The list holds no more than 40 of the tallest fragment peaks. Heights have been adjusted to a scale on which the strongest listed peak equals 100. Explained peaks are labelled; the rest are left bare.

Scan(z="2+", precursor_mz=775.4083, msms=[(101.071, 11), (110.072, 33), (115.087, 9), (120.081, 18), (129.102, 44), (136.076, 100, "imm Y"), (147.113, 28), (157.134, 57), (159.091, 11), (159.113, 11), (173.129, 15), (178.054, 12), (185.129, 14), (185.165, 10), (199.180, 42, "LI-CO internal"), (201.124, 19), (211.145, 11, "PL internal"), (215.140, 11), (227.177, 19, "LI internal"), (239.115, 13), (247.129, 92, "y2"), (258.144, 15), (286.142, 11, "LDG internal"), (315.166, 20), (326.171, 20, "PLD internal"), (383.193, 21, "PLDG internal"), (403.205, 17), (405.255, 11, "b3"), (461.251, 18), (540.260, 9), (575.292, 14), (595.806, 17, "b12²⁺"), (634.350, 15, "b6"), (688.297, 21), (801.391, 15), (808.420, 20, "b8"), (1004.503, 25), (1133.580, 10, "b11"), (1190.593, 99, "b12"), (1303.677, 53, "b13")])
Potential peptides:
* KLYASASSPLDGLID [strong]
Molecular formula: C69H112N16O24 | Theoretical neutral mass: 1548.8035 Da | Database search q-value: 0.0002 | Observed mass: 1548.802 Da

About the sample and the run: The protease here was trypsin. The experiment used Orbitrap Fusion as its mass spectrometer. Peaks come from MaxQuant's processed lists, in which most multiply charged fragments are given as 1+.